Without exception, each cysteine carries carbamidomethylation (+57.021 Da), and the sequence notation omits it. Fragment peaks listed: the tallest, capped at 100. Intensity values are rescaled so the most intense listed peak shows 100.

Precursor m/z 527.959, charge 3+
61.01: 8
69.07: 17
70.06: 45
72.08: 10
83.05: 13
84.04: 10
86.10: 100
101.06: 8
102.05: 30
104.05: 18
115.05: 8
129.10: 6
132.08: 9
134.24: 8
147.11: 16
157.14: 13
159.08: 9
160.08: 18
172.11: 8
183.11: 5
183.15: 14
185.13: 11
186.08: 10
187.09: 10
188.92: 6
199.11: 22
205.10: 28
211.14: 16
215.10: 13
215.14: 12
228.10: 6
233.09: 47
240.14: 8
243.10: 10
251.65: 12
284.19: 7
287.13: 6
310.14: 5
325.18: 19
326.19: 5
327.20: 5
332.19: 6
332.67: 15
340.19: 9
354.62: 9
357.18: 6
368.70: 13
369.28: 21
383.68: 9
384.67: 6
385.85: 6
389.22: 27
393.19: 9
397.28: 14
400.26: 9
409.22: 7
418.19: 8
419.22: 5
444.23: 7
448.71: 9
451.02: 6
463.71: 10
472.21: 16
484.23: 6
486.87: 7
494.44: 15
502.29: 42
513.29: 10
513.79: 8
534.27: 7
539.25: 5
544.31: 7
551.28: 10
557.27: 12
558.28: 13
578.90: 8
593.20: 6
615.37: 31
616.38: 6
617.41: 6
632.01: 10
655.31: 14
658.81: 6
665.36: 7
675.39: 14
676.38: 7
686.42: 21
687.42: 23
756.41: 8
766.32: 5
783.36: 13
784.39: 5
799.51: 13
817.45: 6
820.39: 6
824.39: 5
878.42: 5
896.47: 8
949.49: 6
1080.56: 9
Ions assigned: 70.06 is P immonium, 84.04 is E-18 immonium, 86.10 is L/I immonium, 102.05 is E immonium, 104.05 is M immonium, 147.11 is y1, 205.10 is a2, 233.09 is b2, 251.65 is y5^2+, 284.19 is internal ILG, 332.19 is y3, 340.19 is internal PEL, 389.22 is y4, 400.26 is y8^2+, 502.29 is y5, 557.27 is b5, 675.39 is y13^2+, 686.42 is y7, 783.36 is b7, 799.51 is y8, 896.47 is b8, 949.49 is b9-18, 1080.56 is b10
Proposed sequence: MTPLNPELAILGGQK
Match confidence: firm
Elemental formula: C70H120N18O21S
Theoretical neutral mass: 1580.8596 Da
Intensity explained: 40%
Cleavages seen: 8 of 14

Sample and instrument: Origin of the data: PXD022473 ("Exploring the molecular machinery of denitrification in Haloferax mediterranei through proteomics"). The sample is from Haloferax mediterranei ATCC 33500. Recorded for this sample: strain: R-4 (ATCC 33500); material: membrane fraction (detergent micelles); genotype: wild type; treatment: anaerobic with 50 mM nitrate (denitrifying); time: 6 days anaerobic incubation; medium: 20% salt water with 0.5% yeast extract; extract: Triton X-100 solubilised membrane proteins; method: reversed-phase peptide LC, positive ESI QTOF, Auto MS/MS. Peptides were generated by digestion with trypsin. Dissociation method: CID.